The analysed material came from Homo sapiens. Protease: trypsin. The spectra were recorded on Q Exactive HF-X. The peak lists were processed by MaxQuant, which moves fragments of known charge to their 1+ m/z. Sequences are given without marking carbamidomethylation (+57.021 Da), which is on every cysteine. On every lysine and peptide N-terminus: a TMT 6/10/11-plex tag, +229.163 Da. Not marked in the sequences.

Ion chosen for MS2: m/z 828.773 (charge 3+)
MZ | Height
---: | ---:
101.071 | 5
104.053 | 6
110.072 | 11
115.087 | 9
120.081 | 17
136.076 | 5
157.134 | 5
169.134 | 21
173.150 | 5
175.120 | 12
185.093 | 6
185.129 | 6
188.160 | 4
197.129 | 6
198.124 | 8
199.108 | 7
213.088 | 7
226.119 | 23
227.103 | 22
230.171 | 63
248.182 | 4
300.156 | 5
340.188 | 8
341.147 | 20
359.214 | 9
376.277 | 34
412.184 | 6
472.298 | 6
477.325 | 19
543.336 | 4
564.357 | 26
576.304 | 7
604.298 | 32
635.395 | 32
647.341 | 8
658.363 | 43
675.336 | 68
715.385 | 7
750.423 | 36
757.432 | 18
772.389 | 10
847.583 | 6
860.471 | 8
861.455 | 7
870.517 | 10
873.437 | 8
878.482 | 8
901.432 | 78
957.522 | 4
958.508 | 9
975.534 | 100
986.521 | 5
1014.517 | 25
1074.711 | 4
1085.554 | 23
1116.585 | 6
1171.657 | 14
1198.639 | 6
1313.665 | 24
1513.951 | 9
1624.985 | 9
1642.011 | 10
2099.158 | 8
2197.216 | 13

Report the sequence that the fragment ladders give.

The precursor appears at m/z 828.773 with charge 3+; its neutral mass is 2483.297 Da.

y series (read from the C-terminus; start 19.018, water plus a proton):
y1 376.277: +357.259 = K(+229.16)
y2 477.325: +101.048 = T
y3 564.357: +87.032 = S
y4 635.395: +71.038 = A
y5 750.423: +115.028 = D
y6 878.482: +128.059 = Q
y7 975.534: +97.052 = P
y9 1171.657: +196.123 = possibly P + V
Step from the final y ion to the whole peptide (MH+): 1312.65 = residues left unassigned

Here is the b series, read from the N-terminus and starting from a proton (1.007):
b? 604.298: +603.291 = residues left unassigned
b? 675.336: +71.038 = A
b? 772.389: +97.053 = P
b? 901.432: +129.043 = E
b? 1014.517: +113.085 = L/I
b? 1085.554: +71.037 = A
b? 1198.639: +113.085 = L/I
b? 1313.665: +115.026 = D

The steps fix {603.291}APELALD{196.123}PQDASTK, where a mass stands for residues that they leave open. I and L are not distinguished.

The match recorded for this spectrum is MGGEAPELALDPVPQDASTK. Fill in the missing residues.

Gap 603.291 -> (tmt)-MGGE (603.289)
Gap 196.123 -> PV (196.121)
Peptide mass: 2483.298 Da (calculated).

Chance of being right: 0.99
Peak assignments: y_7 = 975.534 | b_7 = 901.432 | b_5 = 675.336 | intact tag = 230.171 | y_5 = 750.423 | y_1 = 376.277 | b_4 = 604.298 | y_4 = 635.395 | y_3 = 564.357 | b_8 = 1014.517 | b_11 = 1313.665 | b_9 = 1085.554 | internal PQ = 226.119 | internal PE = 227.103 | internal PV-CO = 169.134 | internal PQD = 341.147 | y_2 = 477.325 | y_9 = 1171.657 | b_6 = 772.389 | y_7-NH3 = 958.508 | y_6-H2O = 860.471 | a_5 = 647.341 | a_7 = 873.437 | internal PQ-CO = 198.124 | y_6 = 878.482 | internal PEL = 340.188 | a_4 = 576.304 | internal DP = 213.088 | y_6-NH3 = 861.455 | internal PE-CO = 199.108 | internal PQDA = 412.184 | internal LA = 185.129 | b_10 = 1198.639 | internal DP-CO = 185.093 | internal PV = 197.129 | imm. M = 104.053 | internal LA-CO = 157.134 | a_8 = 986.521 | imm. Q = 101.071 | internal ALD = 300.156 | y_7-H2O = 957.522